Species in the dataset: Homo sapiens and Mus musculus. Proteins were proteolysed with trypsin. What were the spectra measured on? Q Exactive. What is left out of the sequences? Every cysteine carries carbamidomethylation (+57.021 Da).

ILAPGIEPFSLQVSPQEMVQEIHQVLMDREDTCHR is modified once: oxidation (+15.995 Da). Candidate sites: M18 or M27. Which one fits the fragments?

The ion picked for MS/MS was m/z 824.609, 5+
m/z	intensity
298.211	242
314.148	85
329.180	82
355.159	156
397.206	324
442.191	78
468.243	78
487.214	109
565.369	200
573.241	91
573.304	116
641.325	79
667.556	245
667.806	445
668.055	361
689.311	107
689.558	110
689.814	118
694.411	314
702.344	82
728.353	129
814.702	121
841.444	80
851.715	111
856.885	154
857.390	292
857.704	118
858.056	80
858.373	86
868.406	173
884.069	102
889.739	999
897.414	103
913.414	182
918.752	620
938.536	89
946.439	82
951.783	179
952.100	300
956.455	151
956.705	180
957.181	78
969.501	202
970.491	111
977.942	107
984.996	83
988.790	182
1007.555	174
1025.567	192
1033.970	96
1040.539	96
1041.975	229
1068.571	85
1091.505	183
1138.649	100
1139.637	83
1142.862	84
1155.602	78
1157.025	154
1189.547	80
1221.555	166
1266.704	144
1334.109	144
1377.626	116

On the basis of y14(2+) at 913.414, y16(2+) at 1041.975 and y17(2+) at 1091.505, the site that fits is M27, not M18. The modification sits at M27, so the peptide is ILAPGIEPFSLQVSPQEMVQEIHQVLM(ox)DREDTCHR.

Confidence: 98%
Peak labels: y7(2+) (487.21), y13(2+) (856.89), y14(2+) (913.41), y15(2+) (977.94), y16(2+) (1041.98), y17(2+) (1091.51), y18(2+) (1157.03), y19(2+) (1221.56), y19(3+) (814.70), y20(3+) (857.39), y21(2+) (1334.11), y21(3+) (889.74), y22(2+) (1377.63), y22(3+) (918.75), y23(3+) (951.78), b3 (298.21), b6 (565.37), b7 (694.41), b9 (938.54), b10 (1025.57), b11 (1138.65), b12 (1266.70), y19-CH4SO(2+) (1189.55), b10-H2O (1007.56), internal SLQ (329.18), internal PQE (355.16), internal PGIE (397.21), internal SPQE (442.19), internal PFSLQ (573.30), internal PGIEPF (641.33)